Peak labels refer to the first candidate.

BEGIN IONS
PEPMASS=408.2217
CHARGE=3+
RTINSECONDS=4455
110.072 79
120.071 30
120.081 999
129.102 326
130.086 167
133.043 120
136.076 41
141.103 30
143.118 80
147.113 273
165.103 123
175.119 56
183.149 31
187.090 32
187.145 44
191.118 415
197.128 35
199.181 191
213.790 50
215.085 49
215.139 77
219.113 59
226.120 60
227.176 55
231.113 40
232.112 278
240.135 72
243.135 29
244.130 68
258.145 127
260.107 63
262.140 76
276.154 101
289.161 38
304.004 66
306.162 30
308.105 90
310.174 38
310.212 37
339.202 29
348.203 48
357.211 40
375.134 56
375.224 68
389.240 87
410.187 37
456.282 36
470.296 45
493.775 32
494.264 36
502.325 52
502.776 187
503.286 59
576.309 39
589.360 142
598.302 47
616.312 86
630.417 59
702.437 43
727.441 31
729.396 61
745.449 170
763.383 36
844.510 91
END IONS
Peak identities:
| m/z | ion |
|---|---|
| 120.081 | F immonium |
| 129.102 | y1-H2O |
| 130.086 | y1-NH3 |
| 133.043 | C(cam) immonium |
| 147.113 | y1 |
| 191.118 | a2 |
| 199.181 | internal LI-CO |
| 215.139 | internal IE-CO |
| 219.113 | b2 |
| 227.176 | internal LI |
| 232.112 | internal C[+57.0215]V-CO |
| 243.135 | internal IE |
| 244.130 | internal DK |
| 258.145 | y2-H2O |
| 260.107 | internal C[+57.0215]V |
| 276.154 | y2 |
| 308.105 | internal FC[+57.0215] |
| 357.211 | internal DKL |
| 375.134 | internal C[+57.0215]VD |
| 389.240 | y3 |
| 456.282 | internal VDKL |
| 470.296 | internal DKLI |
| 493.775 | y8-H2O++ |
| 494.264 | y8-NH3++ |
| 502.325 | y4 |
| 502.776 | y8++ |
| 576.309 | y9++ |
| 630.417 | y5 |
| 727.441 | y6-H2O |
| 745.449 | y6 |
| 844.510 | y7 |
ID: AFC[+57.0215]VDKLIEK - 0.99
Chemical formula: C55H91N13O16S
Precursor mass error: +0.4 ppm
Explained intensity: 71%
Backbone bonds with an ion: 9 of 9
Source protein: Histidinol-phosphate aminotransferase (hisC, A0AAI8MHI2)
Residues: 224-233
Organism: Helicobacter cinaedi
Measured neutral mass: 1221.643 Da

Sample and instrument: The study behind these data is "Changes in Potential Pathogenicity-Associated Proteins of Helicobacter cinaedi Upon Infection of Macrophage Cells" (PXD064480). Origin (species): Helicobacter cinaedi CCUG 18818 = ATCC BAA-847. Proteolysis was carried out with trypsin. Spectra from Q Exactive HF.